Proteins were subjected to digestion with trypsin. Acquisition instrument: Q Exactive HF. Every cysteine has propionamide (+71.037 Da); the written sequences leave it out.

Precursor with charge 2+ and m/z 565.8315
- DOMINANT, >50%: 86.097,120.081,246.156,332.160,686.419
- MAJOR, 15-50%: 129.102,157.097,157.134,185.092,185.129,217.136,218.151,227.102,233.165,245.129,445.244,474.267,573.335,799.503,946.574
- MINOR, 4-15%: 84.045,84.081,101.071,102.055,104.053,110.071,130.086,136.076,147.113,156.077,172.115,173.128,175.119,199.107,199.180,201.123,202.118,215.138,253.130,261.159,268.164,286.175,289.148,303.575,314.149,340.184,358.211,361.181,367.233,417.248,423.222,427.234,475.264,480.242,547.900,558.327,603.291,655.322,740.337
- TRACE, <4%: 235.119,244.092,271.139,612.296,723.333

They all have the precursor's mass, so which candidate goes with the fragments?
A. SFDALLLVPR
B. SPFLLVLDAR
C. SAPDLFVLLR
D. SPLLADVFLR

Answer: B, SPFLLVLDAR. Matched b and y fragment ions: 1 for A, 12 for B, 1 for C and 4 for D.

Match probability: 0.99
What each peak is:
86.097	imm L/I
120.081	imm F
157.097	a2
175.119	y1
185.092	b2
233.165	int FL-CO
245.129	int PF
246.156	y2
261.159	int FL
314.149	b3-H2O
332.160	b3
358.211	int PFL
361.181	y3
417.248	a4
427.234	b4-H2O
445.244	b4
474.267	y4
558.327	b5
573.335	y5
686.419	y6
799.503	y7
946.574	y8